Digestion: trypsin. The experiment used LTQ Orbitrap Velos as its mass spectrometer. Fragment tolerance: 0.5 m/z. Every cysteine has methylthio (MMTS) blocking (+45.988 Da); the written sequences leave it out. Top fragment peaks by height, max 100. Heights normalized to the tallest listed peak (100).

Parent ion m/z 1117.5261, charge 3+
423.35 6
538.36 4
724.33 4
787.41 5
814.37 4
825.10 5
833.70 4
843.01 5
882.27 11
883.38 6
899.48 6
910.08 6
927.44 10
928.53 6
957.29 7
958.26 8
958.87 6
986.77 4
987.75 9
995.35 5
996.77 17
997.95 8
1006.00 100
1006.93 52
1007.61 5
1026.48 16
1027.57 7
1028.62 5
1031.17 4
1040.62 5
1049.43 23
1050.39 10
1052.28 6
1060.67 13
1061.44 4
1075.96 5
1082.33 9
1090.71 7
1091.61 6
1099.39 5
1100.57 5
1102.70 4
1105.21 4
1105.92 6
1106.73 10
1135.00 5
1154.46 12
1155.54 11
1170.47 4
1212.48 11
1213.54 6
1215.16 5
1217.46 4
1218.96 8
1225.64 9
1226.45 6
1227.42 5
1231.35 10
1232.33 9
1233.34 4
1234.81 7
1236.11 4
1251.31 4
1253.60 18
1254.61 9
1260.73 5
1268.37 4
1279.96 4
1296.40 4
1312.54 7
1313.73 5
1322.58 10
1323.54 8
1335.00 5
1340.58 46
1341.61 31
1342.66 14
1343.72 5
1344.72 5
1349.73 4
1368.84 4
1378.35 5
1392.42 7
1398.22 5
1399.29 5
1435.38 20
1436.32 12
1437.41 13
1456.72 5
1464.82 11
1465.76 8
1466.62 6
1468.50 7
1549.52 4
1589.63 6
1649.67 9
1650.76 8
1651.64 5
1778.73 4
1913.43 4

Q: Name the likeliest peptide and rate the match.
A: IFRPNVSIVQVSPPDEHGFCSLGTSVDCVR, probability 99%

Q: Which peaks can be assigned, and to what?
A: {"814.37": "b7", "882.27": "y8", "883.38": "y8+i", "927.44": "b8", "928.53": "b8+i", "957.29": "y17^2", "995.35": "y9", "996.77": "y18-18^2", "1006.00": "y18^2", "1026.48": "b9", "1027.57": "b9+i", "1049.43": "y19^2", "1060.67": "b19^2", "1082.33": "y10", "1135.00": "b20^2", "1154.46": "b10", "1212.48": "y22^2", "1231.35": "y11", "1232.33": "y11+i", "1253.60": "b11", "1254.61": "b11+i", "1322.58": "b12-18", "1340.58": "b12", "1341.61": "b12+i", "1378.35": "y12", "1435.38": "y13", "1436.32": "y13+i", "1464.82": "b27^2", "1649.67": "b15", "1650.76": "b15+i", "1778.73": "b16"}

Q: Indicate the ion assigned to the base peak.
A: m/z 1006.00 represents y18^2, namely the last 18 residues (PPDEHGFCSLGTSVDCVR), charge 2+.

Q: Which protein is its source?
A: Acetyl-CoA hydrolase (BEMITA_LOCUS14144, A0A9P0AP05), residues 158 to 187.

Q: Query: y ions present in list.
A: y8, y9, y10, y11, y12, y13, y17, y18, y19 and y22.